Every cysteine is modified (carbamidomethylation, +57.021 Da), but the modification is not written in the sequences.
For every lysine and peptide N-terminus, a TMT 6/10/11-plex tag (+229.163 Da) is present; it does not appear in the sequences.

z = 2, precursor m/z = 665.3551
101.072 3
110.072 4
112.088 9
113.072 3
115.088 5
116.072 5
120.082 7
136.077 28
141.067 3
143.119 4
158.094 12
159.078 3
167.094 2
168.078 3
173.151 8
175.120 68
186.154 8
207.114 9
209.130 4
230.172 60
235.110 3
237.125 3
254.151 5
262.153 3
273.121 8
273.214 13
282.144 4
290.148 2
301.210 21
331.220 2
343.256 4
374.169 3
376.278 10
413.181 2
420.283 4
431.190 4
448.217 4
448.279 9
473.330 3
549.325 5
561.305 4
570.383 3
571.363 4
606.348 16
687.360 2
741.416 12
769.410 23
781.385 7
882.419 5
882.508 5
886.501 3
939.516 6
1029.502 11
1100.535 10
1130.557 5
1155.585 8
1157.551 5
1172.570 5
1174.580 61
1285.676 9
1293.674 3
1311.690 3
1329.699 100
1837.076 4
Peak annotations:
ion	m/z
R-NH3 immonium	112.088
F immonium	120.082
Y immonium	136.077
int(TG-H2O)	141.067
y1-NH3+	158.094
int(TG)	159.078
y1+	175.120
whole tag	230.172
y2-NH3+	273.121
a1+	273.214
y2+	290.148
b1+	301.210
y3-NH3+	374.169
a2+	420.283
y4-NH3+	431.190
y4+	448.217
b2+	448.279
b3+	549.325
y5+	561.305
b4+	606.348
a5+	741.416
b5+	769.410
y7+	781.385
b6+	882.508
b7+	939.516
y9+	1029.502
b9+	1155.585
precursor+	1329.699
Top hit: AFTGYLGTDR
Match probability: 99%
Runners-up: none
Modified residues: only the fixed ones | Chemical formula: C57[13C]4H93N14[15N]O18 | Monoisotopic mass: 1328.6928 Da | Explained intensity: 67% | Bonds covered: 9 of 9 | Source protein: S-formylglutathione hydrolase (fghA, Q0K1Y9) | Position in protein: 186-195 | Taxon: Cupriavidus necator | Stretches of unproven order: none

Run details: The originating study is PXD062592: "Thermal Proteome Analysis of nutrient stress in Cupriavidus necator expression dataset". Derived from Cupriavidus necator H16. The study examines how Cupriavidus necator H16 responds to nitrogen limitation, which induces PHA bioplastic production. Cells were grown 48 h in minimal gluconate medium with full or limited ammonium. They were compared by expression proteomics and by TMT-labelled thermal proteome profiling of intact cells across a heat gradient. Sample details: strain: H16; material: cells. The peptides result from digestion with trypsin. The mass spectrometer used for acquisition was Q Exactive. Fragment peaks have been charge-reduced to 1+ wherever their charge could be determined.